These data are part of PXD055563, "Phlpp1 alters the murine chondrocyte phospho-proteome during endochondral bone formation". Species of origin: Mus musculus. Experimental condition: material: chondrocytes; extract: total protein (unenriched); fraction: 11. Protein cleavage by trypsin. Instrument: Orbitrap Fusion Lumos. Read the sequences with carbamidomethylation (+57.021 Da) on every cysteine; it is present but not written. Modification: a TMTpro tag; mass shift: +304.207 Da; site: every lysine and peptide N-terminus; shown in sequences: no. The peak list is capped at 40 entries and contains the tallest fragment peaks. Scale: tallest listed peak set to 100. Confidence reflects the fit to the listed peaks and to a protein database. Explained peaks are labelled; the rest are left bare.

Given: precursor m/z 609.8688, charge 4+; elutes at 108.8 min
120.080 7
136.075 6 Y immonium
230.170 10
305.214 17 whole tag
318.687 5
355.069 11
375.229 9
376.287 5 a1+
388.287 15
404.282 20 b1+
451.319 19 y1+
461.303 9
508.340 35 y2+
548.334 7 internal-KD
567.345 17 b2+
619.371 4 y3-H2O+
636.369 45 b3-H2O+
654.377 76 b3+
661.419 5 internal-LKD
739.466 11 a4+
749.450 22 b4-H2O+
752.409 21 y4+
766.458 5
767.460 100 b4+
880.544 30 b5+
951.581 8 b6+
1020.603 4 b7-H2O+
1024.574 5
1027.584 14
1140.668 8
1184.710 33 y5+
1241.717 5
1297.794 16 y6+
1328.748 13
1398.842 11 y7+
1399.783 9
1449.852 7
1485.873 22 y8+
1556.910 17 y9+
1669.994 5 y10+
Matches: {"VYSILASTLKDEGK": "99%"}
Molecular formula: C92[13C]21H189N19[15N]6O32
Calculated monoisotopic mass: 2435.4457 Da
Precursor error: +0.2 ppm
Matched intensity: 81%
Bond coverage: 12 of 13
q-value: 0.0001
Source protein: WD repeat-containing protein 1 (Wdr1, O88342)
Protein positions: 471-484
Neutral mass: 2435.446 Da